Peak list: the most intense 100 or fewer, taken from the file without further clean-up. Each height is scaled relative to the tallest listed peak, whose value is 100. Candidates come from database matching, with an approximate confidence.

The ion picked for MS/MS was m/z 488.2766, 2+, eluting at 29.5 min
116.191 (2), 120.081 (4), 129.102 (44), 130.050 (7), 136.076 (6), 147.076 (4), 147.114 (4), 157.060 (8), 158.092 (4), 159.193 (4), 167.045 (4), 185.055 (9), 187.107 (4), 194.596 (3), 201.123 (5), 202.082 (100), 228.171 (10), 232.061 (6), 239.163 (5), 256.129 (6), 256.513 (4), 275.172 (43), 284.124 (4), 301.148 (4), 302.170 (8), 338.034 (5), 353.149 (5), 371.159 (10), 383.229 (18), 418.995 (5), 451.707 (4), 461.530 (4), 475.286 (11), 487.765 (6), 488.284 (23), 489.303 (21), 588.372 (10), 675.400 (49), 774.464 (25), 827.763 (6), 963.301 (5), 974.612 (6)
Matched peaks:
147.076 → y1 +Q
275.172 → y2 +K
475.286 → y4 +TV
588.372 → y5 +I
675.400 → y6 +S
774.464 → y7 +V
202.082 → b2 +SN
301.148 → b3 +V
130.050 → y1-NH3
185.055 → b2-NH3
284.124 → b3-NH3
371.159 → b4-NH3
187.107 → VS internal
201.123 → SI internal
228.171 → VK internal
302.170 → SIT internal
Best hit: SNVSITVKQ, 0.99
Modifications: none | Calculated mass: 974.5397 Da | Source protein: Protein arginine N-methyltransferase 9 (PRMT9, Q6P2P2) | Taxon: Homo sapiens | Measured neutral mass: 974.539 Da

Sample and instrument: Sample: Homo sapiens. The method of fragmentation was HCD.